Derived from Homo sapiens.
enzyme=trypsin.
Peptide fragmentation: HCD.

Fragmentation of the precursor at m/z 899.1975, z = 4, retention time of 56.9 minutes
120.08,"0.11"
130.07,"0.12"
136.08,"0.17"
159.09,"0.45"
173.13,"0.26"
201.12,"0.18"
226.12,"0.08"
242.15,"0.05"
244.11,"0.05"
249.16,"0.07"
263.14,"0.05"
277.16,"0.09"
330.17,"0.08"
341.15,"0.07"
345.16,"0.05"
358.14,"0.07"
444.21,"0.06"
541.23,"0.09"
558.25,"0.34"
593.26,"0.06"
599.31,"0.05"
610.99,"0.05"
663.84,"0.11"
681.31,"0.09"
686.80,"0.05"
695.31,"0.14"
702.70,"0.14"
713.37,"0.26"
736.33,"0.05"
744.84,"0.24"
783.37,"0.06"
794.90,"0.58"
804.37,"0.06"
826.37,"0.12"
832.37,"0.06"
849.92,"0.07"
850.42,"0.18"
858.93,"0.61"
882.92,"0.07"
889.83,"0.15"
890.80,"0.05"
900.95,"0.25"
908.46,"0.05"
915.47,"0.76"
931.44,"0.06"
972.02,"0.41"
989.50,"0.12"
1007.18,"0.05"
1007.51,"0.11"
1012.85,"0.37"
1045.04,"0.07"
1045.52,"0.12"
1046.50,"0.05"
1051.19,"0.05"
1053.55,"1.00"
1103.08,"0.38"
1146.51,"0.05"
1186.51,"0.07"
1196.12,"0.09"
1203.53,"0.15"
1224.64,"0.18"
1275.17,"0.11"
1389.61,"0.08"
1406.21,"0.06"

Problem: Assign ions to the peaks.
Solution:
m/z 599.31: y10++
m/z 663.84: y11++ +E
m/z 713.37: y12++ +V
m/z 794.90: y13++ +Y
m/z 858.93: y14++ +Q
m/z 915.47: y15++ +L
m/z 972.02: y16++ +L
m/z 1053.55: y17++ +Y
m/z 702.70: y17+++
m/z 1103.08: y18++ +V
m/z 1196.12: y19++ +W
m/z 1224.64: y20++ +G
m/z 1275.17: y21++ +T
m/z 1406.21: y23++ +DF
m/z 1012.85: y25+++ +PQ
m/z 201.12: b2 +TV
m/z 330.17: b3 +E
m/z 444.21: b4 +N
m/z 558.25: b5 +N
m/z 783.37: b7 +PQ
m/z 1146.51: b10 +DFT
m/z 1203.53: b11 +G
m/z 1389.61: b12 +W
m/z 849.92: y14-H2O++
m/z 1045.04: y17-NH3++
m/z 541.23: b5-NH3
m/z 1186.51: b11-NH3
m/z 173.13: a2
m/z 226.12: internal-PQ
m/z 242.15: internal-LQ
m/z 249.16: internal-YL-CO
m/z 263.14: internal-VY
m/z 277.16: internal-YL
m/z 341.15: internal-PQD
m/z 345.16: internal-TGW
m/z 358.14: internal-ENN
m/z 120.08: imm F
m/z 136.08: imm Y
m/z 159.09: imm W

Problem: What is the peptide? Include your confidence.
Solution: TVENNPQDFTGWVYLLQYVEQENHLMAARK
Posterior probability: 99%

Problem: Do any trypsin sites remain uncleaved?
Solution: Yes, 1; the enzyme did not cut after R29.

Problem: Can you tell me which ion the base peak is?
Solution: Peak m/z 1053.55 -> y17++: the last 17 residues (YLLQYVEQENHLMAARK), charge 2+.

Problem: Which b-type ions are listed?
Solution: b2, b3, b4, b5, b7, b10, b11 and b12.

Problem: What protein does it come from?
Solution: Pre-mRNA-processing factor 39 (PRPF39, Q86UA1), residues 87 to 116.